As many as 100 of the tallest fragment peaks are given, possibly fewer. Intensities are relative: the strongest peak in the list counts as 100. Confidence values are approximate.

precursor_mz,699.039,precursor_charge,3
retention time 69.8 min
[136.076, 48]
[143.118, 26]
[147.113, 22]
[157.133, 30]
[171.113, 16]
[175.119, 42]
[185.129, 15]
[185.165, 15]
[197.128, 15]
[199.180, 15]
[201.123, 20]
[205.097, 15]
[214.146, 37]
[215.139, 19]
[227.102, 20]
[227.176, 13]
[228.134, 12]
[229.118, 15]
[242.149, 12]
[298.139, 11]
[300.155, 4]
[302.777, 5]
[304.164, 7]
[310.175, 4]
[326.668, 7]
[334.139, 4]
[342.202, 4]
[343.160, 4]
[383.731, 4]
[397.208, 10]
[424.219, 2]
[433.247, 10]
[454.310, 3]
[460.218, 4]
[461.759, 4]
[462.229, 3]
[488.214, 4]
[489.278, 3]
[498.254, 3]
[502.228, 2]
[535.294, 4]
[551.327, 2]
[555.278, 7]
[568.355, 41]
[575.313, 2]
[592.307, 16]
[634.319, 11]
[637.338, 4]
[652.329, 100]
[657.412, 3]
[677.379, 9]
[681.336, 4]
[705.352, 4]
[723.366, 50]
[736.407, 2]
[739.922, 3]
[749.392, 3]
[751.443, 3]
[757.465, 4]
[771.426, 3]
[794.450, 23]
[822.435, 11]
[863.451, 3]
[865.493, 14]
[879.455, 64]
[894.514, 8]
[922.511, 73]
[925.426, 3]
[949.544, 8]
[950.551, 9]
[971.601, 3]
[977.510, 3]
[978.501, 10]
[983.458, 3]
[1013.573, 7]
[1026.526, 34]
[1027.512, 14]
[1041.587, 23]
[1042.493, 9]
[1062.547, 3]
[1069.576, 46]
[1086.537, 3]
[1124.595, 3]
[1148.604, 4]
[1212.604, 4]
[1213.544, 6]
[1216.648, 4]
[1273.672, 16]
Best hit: LRAINPEAGFFGVAPGTSYK
Assignment confidence: 0.99
Close rivals: none in contention
Formula: C97H147N25O27; Intensity explained: 68%; Backbone bonds with an ion: 15 of 19; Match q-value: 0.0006; Precursor neutral mass: 2094.095 Da; Order not shown by the fragments: L1-I4, P6-E7
Fragment matches: y6 652.329; b9 922.511; y9 879.455; y7 723.366; immonium Y 136.076; b10 1069.576; b5 568.355; y10 1026.526; int. AI-CO 157.133; int. VA-CO 143.118; b7 794.450; a10 1041.587; y1 147.113; int. PE 227.102; b12 1273.672; int. VA 171.113; int. GF 205.097; int. AI 185.129; b8 865.493; int. IN 228.134; y8 822.435; y6-H2O 634.319; int. PEA 298.139; b8 2+ 433.247; y3 397.208; a9 894.514; int. FGV 304.164; y6 2+ 326.668; y5 555.278; b10 2+ 535.294; b9 2+ 461.759; b11 1216.648; int. PGTS 343.160; b12 2+ 637.338; y2 310.175; y12-H2O 1212.604; y7-H2O 705.352; b4 454.310; y4 498.254; int. PEAGF 502.228; b5-NH3 551.327

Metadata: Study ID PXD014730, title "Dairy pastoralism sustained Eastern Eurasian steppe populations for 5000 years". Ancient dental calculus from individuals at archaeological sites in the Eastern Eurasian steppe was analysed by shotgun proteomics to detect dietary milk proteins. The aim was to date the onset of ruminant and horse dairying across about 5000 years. Dental calculus demineralized, proteins extracted with a modified SP3 protocol, digested and analysed by LC-MS/MS on a Thermo Q Exactive. The sample: organism: Homo sapiens (ancient); material: dental calculus; extract: demineralized, SP3 protein extraction. Protease used: trypsin. Measured on Q Exactive.